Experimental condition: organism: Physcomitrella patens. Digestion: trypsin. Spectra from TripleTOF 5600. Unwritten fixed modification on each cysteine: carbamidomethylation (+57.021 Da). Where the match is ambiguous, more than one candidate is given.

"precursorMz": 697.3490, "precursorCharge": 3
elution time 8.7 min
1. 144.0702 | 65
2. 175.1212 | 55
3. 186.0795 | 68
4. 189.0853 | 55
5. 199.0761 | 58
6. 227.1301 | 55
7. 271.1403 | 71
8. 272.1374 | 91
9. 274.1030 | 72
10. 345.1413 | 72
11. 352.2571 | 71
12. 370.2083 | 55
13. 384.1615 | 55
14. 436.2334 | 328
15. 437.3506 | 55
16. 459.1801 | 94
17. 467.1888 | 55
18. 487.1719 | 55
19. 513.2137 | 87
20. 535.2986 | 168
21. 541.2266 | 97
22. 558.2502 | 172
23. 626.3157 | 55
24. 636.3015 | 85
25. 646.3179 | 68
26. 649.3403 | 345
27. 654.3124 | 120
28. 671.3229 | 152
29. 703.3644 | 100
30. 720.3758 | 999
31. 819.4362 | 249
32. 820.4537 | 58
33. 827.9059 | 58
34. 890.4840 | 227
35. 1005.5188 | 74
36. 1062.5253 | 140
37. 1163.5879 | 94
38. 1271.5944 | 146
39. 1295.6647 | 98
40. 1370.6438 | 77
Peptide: DTAGNVLQQTGDAVANVFNR (0.99)
Modifications: none | Chemical formula: C87H140N28O32 | Precursor error: +3.0 ppm | Cleavages seen: 15 of 19 | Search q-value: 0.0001 | Measured neutral mass: 2089.025 Da | Order taken from the database: D1-G4, F18-N19
Labelled peaks: 175.1212: y1, 436.2334: y3, 535.2986: y4, 649.3403: y5, 720.3758: y6, 819.4362: y7, 890.4840: y8, 1005.5188: y9, 1062.5253: y10, 1163.5879: y11, 646.3179: y12++, 345.1413: b4, 459.1801: b5, 558.2502: b6, 671.3229: b7, 1271.5944: b13, 1370.6438: b14, 272.1374: y2-NH3, 703.3644: y6-NH3, 541.2266: b6-NH3, 654.3124: b7-NH3, 189.0853: a2, 271.1403: int(GNV), 274.1030: int(TGD), 370.2083: int(LQQ)